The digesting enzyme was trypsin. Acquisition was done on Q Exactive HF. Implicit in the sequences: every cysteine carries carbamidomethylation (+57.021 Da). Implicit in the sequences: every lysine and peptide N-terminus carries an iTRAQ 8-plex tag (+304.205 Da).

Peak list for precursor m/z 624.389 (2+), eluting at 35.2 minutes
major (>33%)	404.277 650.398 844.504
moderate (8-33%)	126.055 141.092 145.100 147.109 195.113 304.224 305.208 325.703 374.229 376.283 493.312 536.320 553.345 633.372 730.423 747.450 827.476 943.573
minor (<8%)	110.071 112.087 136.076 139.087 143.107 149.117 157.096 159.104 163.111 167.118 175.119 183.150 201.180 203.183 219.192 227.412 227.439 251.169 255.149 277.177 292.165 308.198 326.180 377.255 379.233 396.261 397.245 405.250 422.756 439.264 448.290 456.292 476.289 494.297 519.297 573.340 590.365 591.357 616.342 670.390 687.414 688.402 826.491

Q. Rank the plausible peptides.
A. VPPPPPIAR, 0.99

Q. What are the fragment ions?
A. 175.119 is y1; 456.292 is y4; 553.345 is y5; 277.177 is y5 2+; 650.398 is y6; 325.703 is y6 2+; 747.450 is y7; 374.229 is y7 2+; 844.504 is y8; 422.756 is y8 2+; 404.277 is b1; 439.264 is y4-NH3; 536.320 is y5-NH3; 633.372 is y6-NH3; 730.423 is y7-NH3; 827.476 is y8-NH3; 376.283 is a1; 167.118 is PP-CO internal; 195.113 is PP internal; 292.165 is PPP internal; 308.198 is PPI internal; 379.233 is PPIA internal; 405.250 is PPPI internal; 476.289 is PPPIA internal; 573.340 is PPPPIA internal; 112.087 is immonium R-NH3

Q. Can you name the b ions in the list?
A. b1.

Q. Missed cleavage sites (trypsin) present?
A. No.

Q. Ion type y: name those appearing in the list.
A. y1, y4, y5, y6, y7 and y8.